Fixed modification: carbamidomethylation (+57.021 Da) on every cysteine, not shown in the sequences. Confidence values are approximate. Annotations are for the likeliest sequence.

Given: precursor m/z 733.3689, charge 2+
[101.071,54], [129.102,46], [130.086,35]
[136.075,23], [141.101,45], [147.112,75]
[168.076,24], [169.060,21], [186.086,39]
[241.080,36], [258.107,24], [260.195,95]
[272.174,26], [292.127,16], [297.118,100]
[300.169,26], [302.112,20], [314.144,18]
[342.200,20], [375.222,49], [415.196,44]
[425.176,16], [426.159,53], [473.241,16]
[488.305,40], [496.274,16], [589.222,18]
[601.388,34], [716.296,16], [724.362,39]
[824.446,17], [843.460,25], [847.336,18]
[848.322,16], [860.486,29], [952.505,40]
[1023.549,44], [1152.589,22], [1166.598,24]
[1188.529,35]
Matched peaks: {"147.112": "y1+ +K", "260.195": "y2+ +I", "375.222": "y3+ +D", "488.305": "y4+ +L", "601.388": "y5+ +L", "860.486": "y7+ +QM", "1023.549": "y8+ +Y", "1152.589": "y9+ +E", "186.086": "b2+ +QG", "314.144": "b3+ +Q", "129.102": "y1-H2O+", "130.086": "y1-NH3+", "843.460": "y7-NH3+", "168.076": "b2-H2O+", "169.060": "b2-NH3+", "297.118": "b3-NH3+", "425.176": "b4-H2O+", "426.159": "b4-NH3+", "589.222": "b5-NH3+", "716.296": "b6-H2O+", "847.336": "b7-H2O+", "848.322": "b7-NH3+", "1188.529": "b10-H2O+", "101.071": "a1+", "724.362": "prec-H2O++", "258.107": "int(QE)", "292.127": "int(YQ)", "342.200": "int(LLD)", "473.241": "int(MLLD)", "136.075": "Imm-Y"}
Sequences that fit: {"QGQEYQMLLDIK": 0.99}
PTMs: none
Elemental formula: C64H104N16O21S
Theoretical neutral mass: 1464.7283 Da
Mass error: -3.4 ppm
Share of listed intensity explained: 78%
Backbone bonds with an ion: 9 of 11
Order not fixed by the main ion series: Q1-G2, Q6-M7

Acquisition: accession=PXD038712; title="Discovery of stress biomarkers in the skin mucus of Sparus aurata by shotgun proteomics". The sample comes from Sparus aurata. Protein cleavage by trypsin. Instrument of acquisition: Q Exactive.